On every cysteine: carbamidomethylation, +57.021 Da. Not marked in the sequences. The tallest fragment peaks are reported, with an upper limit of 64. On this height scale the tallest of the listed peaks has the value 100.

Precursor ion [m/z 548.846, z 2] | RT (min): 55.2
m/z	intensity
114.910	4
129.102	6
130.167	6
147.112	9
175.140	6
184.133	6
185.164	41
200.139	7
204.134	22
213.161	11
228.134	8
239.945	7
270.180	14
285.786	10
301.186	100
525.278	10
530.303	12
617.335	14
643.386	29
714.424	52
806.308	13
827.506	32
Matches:
#1 IGVLALQGAVR (highly likely)
Modified residues: none
Explained intensity: 35%
Backbone bonds with an ion: 4 of 10
Protein: Pyridoxal 5'-phosphate synthase subunit PdxT (pdxT, Q99W83)
Residues: 3-13
Organism: Staphylococcus aureus
Residues the ladder does not order: I1-V3, Q7-R11
Fragment matches:
228.134  GAV internal
270.180  b3
530.303  y5
643.386  y6
714.424  y7
827.506  y8

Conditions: Taxon: Staphylococcus aureus. Peptides were generated by digestion with trypsin. Instrument of acquisition: Orbitrap Fusion Lumos.